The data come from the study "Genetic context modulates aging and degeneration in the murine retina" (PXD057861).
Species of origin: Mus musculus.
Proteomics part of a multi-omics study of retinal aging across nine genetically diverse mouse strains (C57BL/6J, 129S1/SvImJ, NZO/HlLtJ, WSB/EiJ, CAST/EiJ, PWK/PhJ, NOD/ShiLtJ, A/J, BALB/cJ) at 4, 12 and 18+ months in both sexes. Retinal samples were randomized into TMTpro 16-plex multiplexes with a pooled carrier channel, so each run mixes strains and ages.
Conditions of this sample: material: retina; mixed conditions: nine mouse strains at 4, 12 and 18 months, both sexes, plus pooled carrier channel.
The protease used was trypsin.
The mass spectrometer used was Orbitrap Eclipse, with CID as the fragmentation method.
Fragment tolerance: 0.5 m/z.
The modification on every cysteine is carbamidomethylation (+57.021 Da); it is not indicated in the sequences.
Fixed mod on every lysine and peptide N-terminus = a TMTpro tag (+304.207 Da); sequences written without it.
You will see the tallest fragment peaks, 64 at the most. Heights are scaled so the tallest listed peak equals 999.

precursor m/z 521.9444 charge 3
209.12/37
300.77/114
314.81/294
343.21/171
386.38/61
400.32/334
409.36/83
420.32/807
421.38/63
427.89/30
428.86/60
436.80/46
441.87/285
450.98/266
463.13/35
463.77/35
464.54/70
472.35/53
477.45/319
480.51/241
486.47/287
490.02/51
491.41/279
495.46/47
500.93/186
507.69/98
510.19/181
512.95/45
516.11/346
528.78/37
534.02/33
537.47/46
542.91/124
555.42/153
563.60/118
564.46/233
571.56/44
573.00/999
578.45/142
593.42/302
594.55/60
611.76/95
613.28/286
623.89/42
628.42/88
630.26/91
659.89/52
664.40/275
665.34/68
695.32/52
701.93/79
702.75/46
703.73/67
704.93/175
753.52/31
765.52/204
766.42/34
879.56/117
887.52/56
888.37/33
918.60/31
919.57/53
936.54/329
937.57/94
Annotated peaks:
y_3: 409.36
y_5: 593.42
y_6: 664.40
y_7: 765.52
y_8: 879.56
y_9: 936.54
y_10++: 537.47
y_11++: 573.00
b_1: 420.32
b_2: 491.41
b_3: 628.42
b_3++: 314.81
b_4++: 343.21
b_5++: 400.32
b_6++: 450.98
b_7++: 486.47
b_8++: 542.91
b_9++: 578.45
b_10++: 659.89
y_9-H2O: 918.60
y_9-NH3: 919.57
b_6-H2O++: 441.87
b_7-H2O++: 477.45
precursor-H2O+++: 516.11
b_1 iso1: 421.38
y_5 iso1: 594.55
y_6 iso1: 665.34
y_7 iso1: 766.42
y_9 iso1: 937.57
Top candidate: DAHGNTALAYAR (secure, 99%)
Elemental formula: C61[13C]7H107N19[15N]2O21; Calculated monoisotopic mass: 1562.8126 Da; Explained intensity: 68%; Protein's organism: Mus musculus; Observed mass: 1562.811 Da; Order not shown by the fragments: A11-R12